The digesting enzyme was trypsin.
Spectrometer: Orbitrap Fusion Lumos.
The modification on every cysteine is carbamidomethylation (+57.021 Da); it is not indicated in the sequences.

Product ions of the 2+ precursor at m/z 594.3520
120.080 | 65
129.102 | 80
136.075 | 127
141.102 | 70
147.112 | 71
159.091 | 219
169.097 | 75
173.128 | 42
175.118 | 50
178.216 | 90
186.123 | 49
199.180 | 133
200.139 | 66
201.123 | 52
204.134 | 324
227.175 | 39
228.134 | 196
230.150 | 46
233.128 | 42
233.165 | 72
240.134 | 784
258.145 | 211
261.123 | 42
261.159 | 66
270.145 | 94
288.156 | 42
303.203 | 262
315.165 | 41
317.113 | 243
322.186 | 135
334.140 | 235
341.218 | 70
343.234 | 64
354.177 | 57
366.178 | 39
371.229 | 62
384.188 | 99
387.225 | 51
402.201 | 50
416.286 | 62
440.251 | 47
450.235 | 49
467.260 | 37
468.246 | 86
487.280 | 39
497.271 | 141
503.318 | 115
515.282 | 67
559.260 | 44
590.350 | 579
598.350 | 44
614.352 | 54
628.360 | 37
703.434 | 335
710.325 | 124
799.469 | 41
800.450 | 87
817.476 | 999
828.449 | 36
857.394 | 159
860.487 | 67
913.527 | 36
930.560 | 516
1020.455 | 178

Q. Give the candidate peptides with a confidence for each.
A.
#1 GSIINISSIVGK, probability 99%

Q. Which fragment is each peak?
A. 129.10 = y1-H2O, 147.11 = y1, 173.13 = int SI-CO, 186.12 = y2-H2O, 199.18 = int II-CO, 200.14 = int IN-CO, 201.12 = int SI, 204.13 = y2, 227.18 = int II, 228.13 = int IN, 230.15 = a3, 240.13 = b3-H2O, 258.15 = b3, 270.15 = int ISS-H2O, 288.16 = int ISS, 303.20 = y3, 315.17 = int NIS, 341.22 = int IIN, 343.23 = a4, 371.23 = b4, 387.23 = int SSIV, 402.20 = int NISS, 416.29 = y4, 467.26 = b5-H2O, 468.25 = b5-NH3, 503.32 = y5, 590.35 = y6, 598.35 = b6, 703.43 = y7, 799.47 = y8-H2O, 800.45 = y8-NH3, 817.48 = y8, 913.53 = y9-NH3, 930.56 = y9